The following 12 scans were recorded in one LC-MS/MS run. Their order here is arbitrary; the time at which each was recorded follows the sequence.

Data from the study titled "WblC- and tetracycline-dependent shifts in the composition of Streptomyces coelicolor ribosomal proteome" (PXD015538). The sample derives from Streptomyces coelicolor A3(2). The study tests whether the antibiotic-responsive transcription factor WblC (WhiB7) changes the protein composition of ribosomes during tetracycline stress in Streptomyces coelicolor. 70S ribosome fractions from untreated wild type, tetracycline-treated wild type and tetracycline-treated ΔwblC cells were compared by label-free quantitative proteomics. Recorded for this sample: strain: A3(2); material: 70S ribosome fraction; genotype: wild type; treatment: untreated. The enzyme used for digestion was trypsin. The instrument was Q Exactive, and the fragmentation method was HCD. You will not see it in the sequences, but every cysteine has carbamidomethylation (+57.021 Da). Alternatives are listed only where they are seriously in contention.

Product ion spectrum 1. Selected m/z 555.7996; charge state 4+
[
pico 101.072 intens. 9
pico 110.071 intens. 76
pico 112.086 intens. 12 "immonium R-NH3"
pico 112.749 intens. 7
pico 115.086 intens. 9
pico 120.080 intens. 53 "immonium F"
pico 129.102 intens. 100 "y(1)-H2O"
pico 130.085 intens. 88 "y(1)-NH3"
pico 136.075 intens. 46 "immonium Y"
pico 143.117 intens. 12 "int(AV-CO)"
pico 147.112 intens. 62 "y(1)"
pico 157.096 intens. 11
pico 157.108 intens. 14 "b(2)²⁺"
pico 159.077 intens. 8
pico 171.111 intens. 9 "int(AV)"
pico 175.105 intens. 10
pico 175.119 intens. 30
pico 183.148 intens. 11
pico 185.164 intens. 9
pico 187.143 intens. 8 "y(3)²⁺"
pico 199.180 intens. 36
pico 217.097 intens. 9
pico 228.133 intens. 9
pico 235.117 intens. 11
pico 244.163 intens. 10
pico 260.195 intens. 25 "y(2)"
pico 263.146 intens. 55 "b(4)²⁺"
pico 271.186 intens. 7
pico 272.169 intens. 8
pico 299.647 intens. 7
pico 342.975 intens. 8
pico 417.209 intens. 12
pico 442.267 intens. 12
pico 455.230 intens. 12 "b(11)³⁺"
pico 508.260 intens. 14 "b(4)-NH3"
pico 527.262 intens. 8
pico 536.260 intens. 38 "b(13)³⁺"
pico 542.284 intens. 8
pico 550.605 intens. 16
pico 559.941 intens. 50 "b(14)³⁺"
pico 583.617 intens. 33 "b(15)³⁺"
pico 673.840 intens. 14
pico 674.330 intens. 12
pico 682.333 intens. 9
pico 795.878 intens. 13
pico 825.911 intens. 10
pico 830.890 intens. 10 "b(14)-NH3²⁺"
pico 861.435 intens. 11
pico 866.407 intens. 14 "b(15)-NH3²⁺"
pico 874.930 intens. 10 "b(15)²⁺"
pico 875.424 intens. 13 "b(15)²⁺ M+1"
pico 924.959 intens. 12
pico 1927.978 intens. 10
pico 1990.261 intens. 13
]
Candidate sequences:
1. RRPDGSYIRFDENAAVILK (almost certain, 99%)
Retention time: 56.3 min

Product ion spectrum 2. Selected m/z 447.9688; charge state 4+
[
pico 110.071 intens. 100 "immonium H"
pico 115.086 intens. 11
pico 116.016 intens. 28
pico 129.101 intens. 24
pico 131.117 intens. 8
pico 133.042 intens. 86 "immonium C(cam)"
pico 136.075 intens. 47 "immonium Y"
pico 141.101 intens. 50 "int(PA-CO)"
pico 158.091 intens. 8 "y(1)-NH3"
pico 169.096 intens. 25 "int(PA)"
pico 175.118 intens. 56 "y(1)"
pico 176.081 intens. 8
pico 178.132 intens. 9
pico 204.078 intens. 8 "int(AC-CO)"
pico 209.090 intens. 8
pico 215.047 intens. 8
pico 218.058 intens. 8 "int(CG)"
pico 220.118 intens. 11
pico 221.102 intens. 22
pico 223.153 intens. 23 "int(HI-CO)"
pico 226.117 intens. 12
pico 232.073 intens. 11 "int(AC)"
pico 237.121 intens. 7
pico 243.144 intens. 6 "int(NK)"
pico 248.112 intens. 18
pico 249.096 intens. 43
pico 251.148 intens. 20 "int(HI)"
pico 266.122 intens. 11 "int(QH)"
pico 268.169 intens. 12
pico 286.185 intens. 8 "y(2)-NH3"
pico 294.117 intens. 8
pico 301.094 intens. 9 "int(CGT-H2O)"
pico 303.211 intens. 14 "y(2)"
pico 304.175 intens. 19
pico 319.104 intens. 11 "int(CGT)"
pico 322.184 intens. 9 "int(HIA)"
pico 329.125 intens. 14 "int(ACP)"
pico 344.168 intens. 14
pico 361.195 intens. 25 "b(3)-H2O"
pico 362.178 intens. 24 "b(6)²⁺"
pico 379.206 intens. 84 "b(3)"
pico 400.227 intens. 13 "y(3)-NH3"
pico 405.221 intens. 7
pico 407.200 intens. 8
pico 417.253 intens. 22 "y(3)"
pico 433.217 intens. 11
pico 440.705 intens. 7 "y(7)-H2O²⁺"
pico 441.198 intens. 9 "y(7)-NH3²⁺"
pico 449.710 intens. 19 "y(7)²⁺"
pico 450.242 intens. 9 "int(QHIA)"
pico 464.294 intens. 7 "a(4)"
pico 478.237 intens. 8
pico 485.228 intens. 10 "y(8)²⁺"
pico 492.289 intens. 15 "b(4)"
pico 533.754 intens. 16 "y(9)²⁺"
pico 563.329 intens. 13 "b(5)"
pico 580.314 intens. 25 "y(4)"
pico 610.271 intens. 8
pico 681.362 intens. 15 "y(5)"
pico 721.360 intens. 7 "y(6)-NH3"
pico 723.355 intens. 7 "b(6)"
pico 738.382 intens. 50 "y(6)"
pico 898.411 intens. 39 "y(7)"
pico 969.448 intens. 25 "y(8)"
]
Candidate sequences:
1. LQHIACPACGTYNKR (almost certain, 99%)
Retention time: 12.8 min

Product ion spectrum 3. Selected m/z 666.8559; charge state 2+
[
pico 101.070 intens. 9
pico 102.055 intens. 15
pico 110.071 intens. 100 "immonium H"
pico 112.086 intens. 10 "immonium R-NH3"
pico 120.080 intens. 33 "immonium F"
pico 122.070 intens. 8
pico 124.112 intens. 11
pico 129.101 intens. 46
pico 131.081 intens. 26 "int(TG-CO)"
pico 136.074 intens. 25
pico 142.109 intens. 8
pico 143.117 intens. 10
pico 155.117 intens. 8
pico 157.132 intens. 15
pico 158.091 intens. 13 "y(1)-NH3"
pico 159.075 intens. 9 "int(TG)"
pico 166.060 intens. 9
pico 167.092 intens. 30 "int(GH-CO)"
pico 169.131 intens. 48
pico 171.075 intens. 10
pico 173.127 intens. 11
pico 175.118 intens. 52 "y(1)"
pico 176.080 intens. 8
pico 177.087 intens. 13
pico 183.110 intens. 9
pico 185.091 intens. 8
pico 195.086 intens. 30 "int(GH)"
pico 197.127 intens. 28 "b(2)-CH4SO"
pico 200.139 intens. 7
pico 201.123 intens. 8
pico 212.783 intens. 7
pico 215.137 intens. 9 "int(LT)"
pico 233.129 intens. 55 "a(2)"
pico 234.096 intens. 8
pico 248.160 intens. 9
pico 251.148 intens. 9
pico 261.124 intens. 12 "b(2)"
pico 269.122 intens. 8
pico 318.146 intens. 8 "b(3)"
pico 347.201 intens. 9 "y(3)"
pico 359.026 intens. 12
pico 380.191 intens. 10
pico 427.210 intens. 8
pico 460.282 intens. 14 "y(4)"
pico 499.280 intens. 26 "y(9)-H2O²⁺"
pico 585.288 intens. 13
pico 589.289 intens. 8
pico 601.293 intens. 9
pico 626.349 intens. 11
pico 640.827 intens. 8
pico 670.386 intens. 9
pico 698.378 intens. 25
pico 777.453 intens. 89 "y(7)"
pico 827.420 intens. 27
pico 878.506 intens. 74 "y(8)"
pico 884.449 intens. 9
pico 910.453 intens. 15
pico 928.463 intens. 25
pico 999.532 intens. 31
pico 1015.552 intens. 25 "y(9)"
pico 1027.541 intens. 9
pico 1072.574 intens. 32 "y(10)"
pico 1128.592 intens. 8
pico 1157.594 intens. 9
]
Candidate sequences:
1. M(+15.99)IGHTGFLLTAR (almost certain, 99%)
Retention time: 49.4 min

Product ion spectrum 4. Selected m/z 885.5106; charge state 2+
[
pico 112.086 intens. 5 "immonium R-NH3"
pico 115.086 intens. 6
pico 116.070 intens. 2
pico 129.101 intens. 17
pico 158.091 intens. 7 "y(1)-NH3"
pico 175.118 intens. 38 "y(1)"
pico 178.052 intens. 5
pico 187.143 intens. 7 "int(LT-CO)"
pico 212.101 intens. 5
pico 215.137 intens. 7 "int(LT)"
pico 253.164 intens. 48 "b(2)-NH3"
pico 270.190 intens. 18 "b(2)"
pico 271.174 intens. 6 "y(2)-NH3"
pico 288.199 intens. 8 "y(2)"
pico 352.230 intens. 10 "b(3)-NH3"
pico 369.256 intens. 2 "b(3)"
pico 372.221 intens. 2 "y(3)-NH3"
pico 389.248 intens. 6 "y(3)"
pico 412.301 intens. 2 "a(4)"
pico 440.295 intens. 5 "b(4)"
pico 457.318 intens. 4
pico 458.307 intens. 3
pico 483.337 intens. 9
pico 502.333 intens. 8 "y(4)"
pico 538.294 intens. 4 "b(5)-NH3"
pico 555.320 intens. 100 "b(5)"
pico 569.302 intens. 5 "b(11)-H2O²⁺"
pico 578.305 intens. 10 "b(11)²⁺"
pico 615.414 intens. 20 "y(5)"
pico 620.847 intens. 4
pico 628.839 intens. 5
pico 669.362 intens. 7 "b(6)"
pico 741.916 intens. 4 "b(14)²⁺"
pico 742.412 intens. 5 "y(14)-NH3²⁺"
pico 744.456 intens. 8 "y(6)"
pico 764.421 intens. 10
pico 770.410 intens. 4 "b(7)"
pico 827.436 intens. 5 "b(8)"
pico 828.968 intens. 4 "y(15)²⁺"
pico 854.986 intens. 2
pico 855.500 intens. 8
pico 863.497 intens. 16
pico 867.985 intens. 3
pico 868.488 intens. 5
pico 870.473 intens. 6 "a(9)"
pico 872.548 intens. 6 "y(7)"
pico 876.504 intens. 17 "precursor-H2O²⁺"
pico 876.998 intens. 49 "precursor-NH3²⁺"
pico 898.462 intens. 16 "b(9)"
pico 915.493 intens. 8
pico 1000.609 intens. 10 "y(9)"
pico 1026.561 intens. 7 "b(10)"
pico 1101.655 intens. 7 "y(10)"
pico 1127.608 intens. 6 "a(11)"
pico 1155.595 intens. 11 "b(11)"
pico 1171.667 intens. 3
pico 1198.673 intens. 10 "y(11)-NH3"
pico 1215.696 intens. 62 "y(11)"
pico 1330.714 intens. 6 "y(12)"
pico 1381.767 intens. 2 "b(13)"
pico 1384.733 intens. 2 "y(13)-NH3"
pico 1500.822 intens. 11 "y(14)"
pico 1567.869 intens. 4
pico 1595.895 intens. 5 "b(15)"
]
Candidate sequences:
1. LRVADNTGAKEILTIR (almost certain, 99%)
Retention time: 45.4 min

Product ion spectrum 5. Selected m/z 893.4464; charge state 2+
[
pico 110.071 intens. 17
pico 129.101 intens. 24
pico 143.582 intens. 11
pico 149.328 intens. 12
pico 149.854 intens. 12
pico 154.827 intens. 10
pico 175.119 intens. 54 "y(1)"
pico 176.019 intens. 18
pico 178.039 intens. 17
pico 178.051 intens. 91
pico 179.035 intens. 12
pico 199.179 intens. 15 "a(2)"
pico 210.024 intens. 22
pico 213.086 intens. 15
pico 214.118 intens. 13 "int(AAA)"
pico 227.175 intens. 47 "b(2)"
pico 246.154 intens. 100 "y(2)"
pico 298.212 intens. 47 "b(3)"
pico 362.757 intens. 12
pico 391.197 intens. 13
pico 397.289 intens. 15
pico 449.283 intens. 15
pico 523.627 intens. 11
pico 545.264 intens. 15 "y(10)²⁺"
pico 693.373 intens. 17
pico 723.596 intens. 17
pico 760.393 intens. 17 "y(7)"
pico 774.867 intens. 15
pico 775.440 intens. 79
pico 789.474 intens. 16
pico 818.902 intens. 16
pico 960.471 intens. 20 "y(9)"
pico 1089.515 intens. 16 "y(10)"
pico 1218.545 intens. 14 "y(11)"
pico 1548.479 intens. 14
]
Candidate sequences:
1. LLAAAQEEAEKEAADAR (almost certain, 99%)
Retention time: 32.7 min

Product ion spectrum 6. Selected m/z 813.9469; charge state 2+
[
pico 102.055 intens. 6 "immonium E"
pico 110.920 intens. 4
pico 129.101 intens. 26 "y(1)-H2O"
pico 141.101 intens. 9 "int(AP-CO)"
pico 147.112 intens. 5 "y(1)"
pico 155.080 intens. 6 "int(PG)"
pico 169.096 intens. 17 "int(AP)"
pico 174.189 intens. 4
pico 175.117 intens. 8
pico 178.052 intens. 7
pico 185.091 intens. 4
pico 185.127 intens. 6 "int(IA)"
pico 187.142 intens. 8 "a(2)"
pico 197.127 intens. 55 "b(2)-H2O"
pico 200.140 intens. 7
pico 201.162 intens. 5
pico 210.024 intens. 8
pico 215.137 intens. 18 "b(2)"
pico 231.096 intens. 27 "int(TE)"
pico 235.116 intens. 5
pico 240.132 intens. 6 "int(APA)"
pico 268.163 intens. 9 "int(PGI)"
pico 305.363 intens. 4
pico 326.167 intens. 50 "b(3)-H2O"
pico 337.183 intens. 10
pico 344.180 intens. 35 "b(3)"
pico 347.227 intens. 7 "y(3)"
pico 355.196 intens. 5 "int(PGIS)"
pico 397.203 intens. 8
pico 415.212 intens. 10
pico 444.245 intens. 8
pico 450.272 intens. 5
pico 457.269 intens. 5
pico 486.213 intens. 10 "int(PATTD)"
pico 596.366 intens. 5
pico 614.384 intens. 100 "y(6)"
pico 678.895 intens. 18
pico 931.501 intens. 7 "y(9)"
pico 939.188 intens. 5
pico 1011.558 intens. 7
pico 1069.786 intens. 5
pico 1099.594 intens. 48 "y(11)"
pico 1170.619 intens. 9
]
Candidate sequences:
1. ITEIAPATTDPGISIK (almost certain, 99%)
Retention time: 50.1 min

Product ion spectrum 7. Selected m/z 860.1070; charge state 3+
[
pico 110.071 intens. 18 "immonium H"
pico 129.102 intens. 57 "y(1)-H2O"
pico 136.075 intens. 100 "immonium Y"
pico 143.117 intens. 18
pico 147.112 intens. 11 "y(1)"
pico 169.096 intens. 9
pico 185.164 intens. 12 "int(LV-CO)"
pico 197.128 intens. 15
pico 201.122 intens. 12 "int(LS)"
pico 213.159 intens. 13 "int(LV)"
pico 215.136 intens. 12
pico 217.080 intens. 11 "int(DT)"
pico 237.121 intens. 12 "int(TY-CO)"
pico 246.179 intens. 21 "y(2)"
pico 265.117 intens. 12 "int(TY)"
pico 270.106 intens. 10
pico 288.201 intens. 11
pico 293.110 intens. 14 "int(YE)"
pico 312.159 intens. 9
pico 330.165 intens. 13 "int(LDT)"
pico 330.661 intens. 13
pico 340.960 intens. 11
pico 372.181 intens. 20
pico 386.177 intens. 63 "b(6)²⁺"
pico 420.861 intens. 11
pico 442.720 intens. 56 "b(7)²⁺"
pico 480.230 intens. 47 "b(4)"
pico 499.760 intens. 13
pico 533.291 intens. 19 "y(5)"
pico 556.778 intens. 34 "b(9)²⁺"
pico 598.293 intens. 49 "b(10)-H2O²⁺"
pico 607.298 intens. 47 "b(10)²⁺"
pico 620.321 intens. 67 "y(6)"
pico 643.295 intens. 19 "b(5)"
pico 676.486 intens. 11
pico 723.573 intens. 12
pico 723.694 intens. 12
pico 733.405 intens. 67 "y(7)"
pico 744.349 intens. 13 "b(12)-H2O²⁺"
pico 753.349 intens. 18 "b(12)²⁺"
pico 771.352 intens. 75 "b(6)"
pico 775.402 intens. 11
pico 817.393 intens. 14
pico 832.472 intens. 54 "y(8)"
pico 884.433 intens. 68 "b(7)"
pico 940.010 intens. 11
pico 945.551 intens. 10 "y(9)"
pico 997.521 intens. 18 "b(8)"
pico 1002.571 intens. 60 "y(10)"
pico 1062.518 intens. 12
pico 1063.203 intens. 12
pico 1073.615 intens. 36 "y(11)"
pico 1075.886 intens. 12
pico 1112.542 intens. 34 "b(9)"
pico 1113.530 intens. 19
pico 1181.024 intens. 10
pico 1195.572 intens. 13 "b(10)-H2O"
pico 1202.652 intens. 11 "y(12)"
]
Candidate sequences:
1. ARHDYQILDTYEAGLVLSGTEVK (almost certain, 99%)
Retention time: 74.3 min

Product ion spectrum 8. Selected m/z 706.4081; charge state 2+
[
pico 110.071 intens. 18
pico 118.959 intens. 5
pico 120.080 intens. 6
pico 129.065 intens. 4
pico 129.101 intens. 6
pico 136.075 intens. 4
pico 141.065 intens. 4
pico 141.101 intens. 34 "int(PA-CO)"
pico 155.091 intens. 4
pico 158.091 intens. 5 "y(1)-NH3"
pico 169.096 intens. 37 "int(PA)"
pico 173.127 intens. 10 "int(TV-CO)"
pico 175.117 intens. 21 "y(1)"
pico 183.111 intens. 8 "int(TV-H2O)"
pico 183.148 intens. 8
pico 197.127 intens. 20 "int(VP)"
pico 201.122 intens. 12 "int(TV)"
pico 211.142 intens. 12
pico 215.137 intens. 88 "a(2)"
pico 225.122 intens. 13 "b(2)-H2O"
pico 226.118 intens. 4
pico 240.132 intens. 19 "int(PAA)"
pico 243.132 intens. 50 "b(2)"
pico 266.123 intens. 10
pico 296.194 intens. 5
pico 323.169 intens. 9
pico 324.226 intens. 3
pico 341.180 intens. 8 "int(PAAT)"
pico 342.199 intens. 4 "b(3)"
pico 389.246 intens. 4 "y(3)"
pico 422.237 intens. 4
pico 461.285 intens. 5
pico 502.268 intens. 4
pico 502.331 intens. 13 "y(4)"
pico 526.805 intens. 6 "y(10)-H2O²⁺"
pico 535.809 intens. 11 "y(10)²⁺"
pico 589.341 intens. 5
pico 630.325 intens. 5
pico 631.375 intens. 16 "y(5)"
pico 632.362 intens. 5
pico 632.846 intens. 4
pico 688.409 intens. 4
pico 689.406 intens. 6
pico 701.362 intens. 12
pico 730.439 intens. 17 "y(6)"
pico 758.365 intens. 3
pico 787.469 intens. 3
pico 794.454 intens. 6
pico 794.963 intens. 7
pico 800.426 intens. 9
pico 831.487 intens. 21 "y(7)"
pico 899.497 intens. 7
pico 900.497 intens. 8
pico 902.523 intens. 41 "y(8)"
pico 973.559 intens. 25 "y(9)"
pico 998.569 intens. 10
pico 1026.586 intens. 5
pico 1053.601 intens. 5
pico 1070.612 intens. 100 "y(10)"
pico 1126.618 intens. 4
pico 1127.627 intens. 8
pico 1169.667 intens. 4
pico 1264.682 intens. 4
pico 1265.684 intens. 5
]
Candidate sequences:
1. ELVPAATVELTLR (almost certain, 99%)
Retention time: 73.5 min

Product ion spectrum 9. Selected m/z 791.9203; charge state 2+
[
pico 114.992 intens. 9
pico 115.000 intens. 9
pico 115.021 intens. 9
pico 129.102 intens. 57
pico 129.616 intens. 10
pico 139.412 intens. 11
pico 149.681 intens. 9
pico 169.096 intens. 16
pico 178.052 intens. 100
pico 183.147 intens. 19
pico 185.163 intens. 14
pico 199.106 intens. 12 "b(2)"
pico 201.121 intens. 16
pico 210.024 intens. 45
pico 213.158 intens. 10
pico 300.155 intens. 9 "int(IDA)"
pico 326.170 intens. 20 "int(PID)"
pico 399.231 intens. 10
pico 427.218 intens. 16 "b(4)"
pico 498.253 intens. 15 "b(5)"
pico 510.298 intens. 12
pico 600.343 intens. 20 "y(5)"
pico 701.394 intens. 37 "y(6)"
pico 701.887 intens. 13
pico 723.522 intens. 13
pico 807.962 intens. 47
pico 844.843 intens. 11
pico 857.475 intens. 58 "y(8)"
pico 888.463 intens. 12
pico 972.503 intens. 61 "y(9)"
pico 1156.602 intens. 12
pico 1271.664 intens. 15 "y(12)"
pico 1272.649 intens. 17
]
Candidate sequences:
1. TPIDAIDGVTPEKAR (almost certain, 99%)
Retention time: 39.4 min

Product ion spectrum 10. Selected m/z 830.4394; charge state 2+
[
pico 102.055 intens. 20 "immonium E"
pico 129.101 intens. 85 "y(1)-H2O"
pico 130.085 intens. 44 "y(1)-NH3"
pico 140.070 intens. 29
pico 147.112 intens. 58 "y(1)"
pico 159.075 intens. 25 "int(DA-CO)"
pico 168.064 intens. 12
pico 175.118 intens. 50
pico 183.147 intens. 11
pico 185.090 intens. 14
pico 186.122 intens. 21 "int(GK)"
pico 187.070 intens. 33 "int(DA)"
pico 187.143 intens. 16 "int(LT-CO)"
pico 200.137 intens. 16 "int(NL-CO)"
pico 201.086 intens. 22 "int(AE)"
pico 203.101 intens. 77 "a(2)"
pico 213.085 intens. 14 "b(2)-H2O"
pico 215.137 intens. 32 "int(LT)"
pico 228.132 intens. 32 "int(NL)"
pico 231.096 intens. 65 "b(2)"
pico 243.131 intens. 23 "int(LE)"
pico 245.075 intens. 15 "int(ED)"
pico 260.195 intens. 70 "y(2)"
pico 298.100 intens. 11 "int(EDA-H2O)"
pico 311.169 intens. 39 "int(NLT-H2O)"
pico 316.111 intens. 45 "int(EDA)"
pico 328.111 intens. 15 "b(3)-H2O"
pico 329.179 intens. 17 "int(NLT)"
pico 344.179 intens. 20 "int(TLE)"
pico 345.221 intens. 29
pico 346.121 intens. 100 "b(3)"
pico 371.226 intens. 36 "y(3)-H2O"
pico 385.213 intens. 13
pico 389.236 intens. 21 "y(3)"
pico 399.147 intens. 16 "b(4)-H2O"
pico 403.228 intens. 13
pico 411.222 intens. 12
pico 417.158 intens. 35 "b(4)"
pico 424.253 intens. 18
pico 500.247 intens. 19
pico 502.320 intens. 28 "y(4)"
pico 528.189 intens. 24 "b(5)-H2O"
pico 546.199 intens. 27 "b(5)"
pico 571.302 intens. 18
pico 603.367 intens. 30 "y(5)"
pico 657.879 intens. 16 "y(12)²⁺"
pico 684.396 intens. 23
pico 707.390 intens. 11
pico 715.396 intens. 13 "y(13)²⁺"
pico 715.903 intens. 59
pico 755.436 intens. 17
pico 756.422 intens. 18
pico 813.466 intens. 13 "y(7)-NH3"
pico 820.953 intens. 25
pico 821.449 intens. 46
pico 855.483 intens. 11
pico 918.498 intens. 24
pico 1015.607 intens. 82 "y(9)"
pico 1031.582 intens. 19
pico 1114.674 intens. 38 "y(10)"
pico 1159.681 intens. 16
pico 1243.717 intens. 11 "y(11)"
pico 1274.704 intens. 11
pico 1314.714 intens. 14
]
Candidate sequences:
1. TEDAEVGKNLTLELK (almost certain, 99%)
Apparently also in the isolation window: IDRDKLYAPLEAVR/2 at m/z 829.96, with y(1) 175.118, y(3) 345.221, y(6) 684.396, y(7) 755.436, y(8) 918.498, y(9) 1031.582, y(10) 1159.681, y(11) 1274.704
Retention time: 48.3 min

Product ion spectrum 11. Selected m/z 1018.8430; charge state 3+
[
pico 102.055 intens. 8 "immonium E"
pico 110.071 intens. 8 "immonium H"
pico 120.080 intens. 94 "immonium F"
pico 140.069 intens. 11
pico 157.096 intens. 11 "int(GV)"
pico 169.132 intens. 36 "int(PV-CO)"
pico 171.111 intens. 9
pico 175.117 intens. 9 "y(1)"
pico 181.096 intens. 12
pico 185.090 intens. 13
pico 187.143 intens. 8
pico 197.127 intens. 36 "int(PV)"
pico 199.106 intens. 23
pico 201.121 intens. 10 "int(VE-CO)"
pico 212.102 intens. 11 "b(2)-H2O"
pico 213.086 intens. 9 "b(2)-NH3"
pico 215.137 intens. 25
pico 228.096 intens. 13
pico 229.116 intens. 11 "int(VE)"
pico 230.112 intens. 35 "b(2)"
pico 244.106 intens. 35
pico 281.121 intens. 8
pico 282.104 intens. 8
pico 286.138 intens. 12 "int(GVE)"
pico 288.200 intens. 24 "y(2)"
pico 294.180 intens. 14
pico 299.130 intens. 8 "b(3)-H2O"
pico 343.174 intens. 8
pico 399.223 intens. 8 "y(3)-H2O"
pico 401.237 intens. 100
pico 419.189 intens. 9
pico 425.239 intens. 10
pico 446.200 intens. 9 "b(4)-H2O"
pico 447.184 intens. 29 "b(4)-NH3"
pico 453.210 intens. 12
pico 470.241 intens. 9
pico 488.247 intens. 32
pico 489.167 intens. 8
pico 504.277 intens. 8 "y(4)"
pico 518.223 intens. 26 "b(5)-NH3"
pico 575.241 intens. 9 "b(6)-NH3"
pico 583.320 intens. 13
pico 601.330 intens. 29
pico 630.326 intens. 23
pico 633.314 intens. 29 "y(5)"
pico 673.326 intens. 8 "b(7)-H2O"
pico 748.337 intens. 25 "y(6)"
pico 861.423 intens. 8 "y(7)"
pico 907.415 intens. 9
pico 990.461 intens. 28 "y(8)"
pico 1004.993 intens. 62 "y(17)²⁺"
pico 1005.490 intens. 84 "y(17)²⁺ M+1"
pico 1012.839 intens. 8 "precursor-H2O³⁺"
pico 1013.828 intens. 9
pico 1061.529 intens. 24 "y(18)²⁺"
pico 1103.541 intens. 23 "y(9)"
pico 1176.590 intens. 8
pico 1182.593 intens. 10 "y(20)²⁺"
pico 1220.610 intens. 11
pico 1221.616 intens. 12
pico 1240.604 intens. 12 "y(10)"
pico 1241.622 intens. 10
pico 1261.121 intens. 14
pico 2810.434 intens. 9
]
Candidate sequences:
1. QTSFAGVEILPVVEQTDHIEIDESELR (almost certain, 99%)
Retention time: 93.0 min

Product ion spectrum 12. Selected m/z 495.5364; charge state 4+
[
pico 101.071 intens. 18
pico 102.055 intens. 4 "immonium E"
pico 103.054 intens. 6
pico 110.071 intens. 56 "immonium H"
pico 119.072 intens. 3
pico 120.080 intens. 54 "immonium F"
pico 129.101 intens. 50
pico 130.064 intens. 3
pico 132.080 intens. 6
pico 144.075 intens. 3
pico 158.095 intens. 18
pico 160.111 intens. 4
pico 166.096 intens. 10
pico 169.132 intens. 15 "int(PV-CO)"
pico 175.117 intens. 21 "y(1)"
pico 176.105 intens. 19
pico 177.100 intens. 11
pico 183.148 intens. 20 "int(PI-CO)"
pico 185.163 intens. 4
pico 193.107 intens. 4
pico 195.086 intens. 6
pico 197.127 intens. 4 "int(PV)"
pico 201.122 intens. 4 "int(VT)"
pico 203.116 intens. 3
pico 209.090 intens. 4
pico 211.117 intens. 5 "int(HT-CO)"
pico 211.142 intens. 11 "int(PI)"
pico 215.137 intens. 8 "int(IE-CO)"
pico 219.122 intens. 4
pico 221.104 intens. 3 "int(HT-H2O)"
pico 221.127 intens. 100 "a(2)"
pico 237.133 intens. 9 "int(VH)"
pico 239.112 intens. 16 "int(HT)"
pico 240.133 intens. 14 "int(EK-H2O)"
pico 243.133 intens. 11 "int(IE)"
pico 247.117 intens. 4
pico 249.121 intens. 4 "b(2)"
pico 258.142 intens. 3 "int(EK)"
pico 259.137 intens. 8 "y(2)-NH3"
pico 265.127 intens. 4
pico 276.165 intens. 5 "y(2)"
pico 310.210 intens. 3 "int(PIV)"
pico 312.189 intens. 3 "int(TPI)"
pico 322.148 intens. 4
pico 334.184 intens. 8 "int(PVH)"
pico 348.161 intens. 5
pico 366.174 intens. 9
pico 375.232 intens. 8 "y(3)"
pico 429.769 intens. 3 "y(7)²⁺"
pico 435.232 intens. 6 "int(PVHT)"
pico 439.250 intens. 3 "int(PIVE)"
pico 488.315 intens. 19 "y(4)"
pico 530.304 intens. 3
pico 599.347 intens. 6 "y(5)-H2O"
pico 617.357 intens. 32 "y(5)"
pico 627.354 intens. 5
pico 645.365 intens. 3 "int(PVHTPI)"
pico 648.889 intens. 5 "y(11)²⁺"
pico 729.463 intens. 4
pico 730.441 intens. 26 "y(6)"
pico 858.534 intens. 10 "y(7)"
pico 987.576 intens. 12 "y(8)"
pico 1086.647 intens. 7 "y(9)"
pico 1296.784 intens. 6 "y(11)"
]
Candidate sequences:
1. TFPVHTPIVEKIELVTR (almost certain, 99%)
Retention time: 70.1 min